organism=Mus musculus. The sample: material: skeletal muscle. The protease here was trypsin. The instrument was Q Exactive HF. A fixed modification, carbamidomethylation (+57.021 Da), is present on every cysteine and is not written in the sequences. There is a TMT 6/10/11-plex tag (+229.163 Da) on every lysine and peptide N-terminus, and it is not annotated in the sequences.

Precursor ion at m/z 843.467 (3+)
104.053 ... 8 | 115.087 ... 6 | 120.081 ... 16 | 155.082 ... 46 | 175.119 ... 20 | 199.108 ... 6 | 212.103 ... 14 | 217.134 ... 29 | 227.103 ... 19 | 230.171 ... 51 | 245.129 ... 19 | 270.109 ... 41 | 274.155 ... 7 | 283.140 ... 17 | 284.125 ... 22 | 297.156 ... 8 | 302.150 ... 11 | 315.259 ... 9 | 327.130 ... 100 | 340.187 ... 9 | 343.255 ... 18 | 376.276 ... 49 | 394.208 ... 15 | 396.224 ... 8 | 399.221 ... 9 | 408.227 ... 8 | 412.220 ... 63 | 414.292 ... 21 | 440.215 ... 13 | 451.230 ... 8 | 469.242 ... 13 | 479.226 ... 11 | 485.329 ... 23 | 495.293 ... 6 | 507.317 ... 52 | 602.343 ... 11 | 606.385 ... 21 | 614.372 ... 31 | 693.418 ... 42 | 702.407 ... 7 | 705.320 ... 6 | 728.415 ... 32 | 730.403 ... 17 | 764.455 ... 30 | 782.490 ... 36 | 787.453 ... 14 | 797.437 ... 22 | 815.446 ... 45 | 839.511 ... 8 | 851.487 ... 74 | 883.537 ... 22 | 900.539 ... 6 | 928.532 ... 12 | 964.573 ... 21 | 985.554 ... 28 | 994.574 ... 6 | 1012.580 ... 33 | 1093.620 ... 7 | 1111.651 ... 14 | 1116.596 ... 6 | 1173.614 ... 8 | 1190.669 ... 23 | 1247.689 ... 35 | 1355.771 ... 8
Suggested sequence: IAAENSIGMGPFVETPNALVIR
Confidence: 0.99
Elemental formula: C110[13C]4H187N28[15N]O33S | Calculated mass: 2527.3671 Da | Intensity explained: 38% | Protein match: Titin (Ttn, A2ASS6) | Species: Mus musculus | Observed mass: 2527.379 Da
Labelled peaks:
104.053 ... 8 immonium M | 115.087 ... 6 none | 120.081 ... 16 immonium F | 155.082 ... 46 none | 175.119 ... 20 y1 | 199.108 ... 6 none | 212.103 ... 14 none | 217.134 ... 29 none | 227.103 ... 19 none | 230.171 ... 51 tag ion | 245.129 ... 19 none | 270.109 ... 41 none | 274.155 ... 7 none | 283.140 ... 17 int. PNA | 284.125 ... 22 none | 297.156 ... 8 none | 302.150 ... 11 int. GPF | 315.259 ... 9 a1 | 327.130 ... 100 none | 340.187 ... 9 none | 343.255 ... 18 b1 | 376.276 ... 49 none | 394.208 ... 15 none | 396.224 ... 8 int. PNAL | 399.221 ... 9 none | 408.227 ... 8 none | 412.220 ... 63 none | 414.292 ... 21 b2 | 440.215 ... 13 none | 451.230 ... 8 none | 469.242 ... 13 none | 479.226 ... 11 none | 485.329 ... 23 b3 | 495.293 ... 6 int. PNALV | 507.317 ... 52 none | 602.343 ... 11 none | 606.385 ... 21 none | 614.372 ... 31 b4 | 693.418 ... 42 none | 702.407 ... 7 none | 705.320 ... 6 none | 728.415 ... 32 b5 | 730.403 ... 17 none | 764.455 ... 30 none | 782.490 ... 36 y7 | 787.453 ... 14 a6 | 797.437 ... 22 b6-H2O | 815.446 ... 45 b6 | 839.511 ... 8 none | 851.487 ... 74 none | 883.537 ... 22 y8 | 900.539 ... 6 a7 | 928.532 ... 12 b7 | 964.573 ... 21 none | 985.554 ... 28 b8 | 994.574 ... 6 y9-H2O | 1012.580 ... 33 y9 | 1093.620 ... 7 none | 1111.651 ... 14 y10 | 1116.596 ... 6 b9 | 1173.614 ... 8 b10 | 1190.669 ... 23 none | 1247.689 ... 35 none | 1355.771 ... 8 y12